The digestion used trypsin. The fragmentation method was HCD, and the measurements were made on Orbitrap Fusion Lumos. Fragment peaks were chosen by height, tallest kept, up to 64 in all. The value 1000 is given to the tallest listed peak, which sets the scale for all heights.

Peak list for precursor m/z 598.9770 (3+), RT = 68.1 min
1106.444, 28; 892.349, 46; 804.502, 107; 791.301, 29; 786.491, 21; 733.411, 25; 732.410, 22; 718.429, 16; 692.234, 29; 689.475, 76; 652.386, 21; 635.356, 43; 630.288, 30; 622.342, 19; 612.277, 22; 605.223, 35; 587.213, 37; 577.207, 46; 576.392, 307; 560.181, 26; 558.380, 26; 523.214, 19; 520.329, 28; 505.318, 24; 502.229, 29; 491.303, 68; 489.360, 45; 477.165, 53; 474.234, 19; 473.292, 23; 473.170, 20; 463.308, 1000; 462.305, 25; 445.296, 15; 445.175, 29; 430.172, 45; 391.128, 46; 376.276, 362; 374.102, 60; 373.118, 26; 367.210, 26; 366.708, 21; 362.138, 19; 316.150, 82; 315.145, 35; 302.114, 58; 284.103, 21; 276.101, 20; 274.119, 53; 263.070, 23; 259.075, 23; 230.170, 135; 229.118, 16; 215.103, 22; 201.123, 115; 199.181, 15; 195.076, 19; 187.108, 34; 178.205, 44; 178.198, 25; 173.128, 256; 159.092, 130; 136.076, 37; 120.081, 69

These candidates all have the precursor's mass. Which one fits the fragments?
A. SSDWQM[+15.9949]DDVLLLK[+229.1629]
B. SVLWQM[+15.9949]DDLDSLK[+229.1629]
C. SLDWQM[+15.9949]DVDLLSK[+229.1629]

Pick C, SLDWQM[+15.9949]DVDLLSK[+229.1629]. In terms of matched b and y ions, the counts are 2 for A, 5 for B and 11 for C.

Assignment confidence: 99%
What each peak is:
463.308,y_2
376.276,y_1
576.392,y_3
173.128,a_2
230.170,whole tag
159.092,imm. W
201.123,b_2
804.502,y_5
316.150,b_3
689.475,y_4
302.114,internal-DW
274.119,internal-DW-CO
477.165,internal-M[+15.9949]DVD
577.207,internal-DWQM[+15.9949]
391.128,internal-QM[+15.9949]D
892.349,b_7
430.172,internal-DWQ
315.145,internal-WQ
187.108,internal-DV-CO
630.288,b_5
502.229,b_4
1106.444,b_9
558.380,y_3-H2O
263.070,internal-M[+15.9949]D
215.103,internal-DV
612.277,b_5-H2O
786.491,y_5-H2O
276.101,internal-QM[+15.9949]
474.234,a_4
362.138,internal-M[+15.9949]DV
229.118,internal-LD
445.296,y_2-H2O